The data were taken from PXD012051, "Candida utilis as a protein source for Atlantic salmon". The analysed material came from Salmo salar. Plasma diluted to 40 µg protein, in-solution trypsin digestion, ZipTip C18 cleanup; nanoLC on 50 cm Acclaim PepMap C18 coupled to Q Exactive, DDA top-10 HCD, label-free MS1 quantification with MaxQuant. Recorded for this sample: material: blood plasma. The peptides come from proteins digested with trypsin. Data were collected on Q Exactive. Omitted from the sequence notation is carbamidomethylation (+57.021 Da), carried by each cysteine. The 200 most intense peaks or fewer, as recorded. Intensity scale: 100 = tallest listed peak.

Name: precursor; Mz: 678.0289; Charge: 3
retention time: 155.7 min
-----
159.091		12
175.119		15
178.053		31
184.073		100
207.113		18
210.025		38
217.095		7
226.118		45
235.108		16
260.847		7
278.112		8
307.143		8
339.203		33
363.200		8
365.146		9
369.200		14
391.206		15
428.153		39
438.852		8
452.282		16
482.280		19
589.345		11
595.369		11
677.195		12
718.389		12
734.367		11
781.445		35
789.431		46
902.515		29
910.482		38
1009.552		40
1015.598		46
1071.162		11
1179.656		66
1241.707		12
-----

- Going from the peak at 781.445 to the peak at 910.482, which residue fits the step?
  A difference of 129.037 is observed; it matches glutamate (E), residue mass 129.043.

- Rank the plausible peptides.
  FSLDGGYIGIVEWILGHR
Est. probability: 99%

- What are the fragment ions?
  159.09 (immonium W) | 175.12 (y1) | 207.11 (a2) | 217.10 (b2-H2O) | 235.11 (b2) | 278.11 (internal-GGY) | 369.20 (y3) | 482.28 (y4) | 595.37 (y5) | 781.45 (y6) | 910.48 (y7) | 1009.55 (y8) | 1179.66 (y10)